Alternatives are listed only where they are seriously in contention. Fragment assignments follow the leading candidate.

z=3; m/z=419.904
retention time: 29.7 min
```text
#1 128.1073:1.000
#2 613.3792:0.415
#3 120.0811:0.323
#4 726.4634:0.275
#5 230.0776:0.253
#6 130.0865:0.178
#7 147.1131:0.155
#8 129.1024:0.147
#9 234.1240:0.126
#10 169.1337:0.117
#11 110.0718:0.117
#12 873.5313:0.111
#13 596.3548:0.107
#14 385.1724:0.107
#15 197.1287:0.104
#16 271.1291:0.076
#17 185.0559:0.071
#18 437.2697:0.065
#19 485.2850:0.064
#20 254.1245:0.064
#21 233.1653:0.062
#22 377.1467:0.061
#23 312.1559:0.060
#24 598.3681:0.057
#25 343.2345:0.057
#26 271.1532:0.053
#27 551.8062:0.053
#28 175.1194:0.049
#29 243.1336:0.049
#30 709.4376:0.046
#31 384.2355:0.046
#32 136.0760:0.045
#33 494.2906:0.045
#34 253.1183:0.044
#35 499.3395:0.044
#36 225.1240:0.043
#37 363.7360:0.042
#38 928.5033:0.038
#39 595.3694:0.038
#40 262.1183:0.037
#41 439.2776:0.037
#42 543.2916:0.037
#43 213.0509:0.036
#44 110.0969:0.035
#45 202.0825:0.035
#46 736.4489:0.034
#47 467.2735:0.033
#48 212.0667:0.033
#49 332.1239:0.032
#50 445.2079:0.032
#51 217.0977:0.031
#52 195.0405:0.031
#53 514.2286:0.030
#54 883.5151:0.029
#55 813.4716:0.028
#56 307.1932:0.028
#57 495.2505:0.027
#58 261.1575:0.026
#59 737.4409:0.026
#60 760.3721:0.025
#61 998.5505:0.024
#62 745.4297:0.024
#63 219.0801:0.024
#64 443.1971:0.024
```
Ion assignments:
m/z 147.1131: y1 +K
m/z 343.2345: y3 +PV
m/z 499.3395: y4 +R
m/z 613.3792: y5 +N
m/z 307.1932: y5++
m/z 726.4634: y6 +I
m/z 363.7360: y6++
m/z 873.5313: y7 +F
m/z 437.2697: y7++
m/z 494.2906: y8++ +N
m/z 551.8062: y9++ +D
m/z 271.1291: b2 +[Acetyl]-LD
m/z 385.1724: b3 +N
m/z 129.1024: y1-H2O
m/z 130.0865: y1-NH3
m/z 596.3548: y5-NH3
m/z 709.4376: y6-NH3
m/z 543.2916: y9-NH3++
m/z 253.1183: b2-H2O
m/z 514.2286: b4-H2O
m/z 128.1073: a1
m/z 243.1336: a2
m/z 169.1337: internal PV-CO
m/z 197.1287: internal PV
m/z 202.0825: internal DN-CO
m/z 230.0776: internal DN
m/z 234.1240: internal NF-CO
m/z 262.1183: internal NF
m/z 271.1532: internal NR
m/z 377.1467: internal DNF
m/z 384.2355: internal INR
m/z 467.2735: internal NRPV
m/z 120.0811: immonium F
Candidate peptides:
1. [Acetyl]-LDNFINRPVK, fairly high
Elemental formula: C57H92N16O16
Calculated mass: 1256.6877 Da
Explained intensity: 77%
Order not fixed by the main ion series: P8-V9

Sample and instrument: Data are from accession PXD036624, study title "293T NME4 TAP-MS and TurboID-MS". Sample species: Homo sapiens. Digested with trypsin. Acquisition: HCD on Q Exactive HF.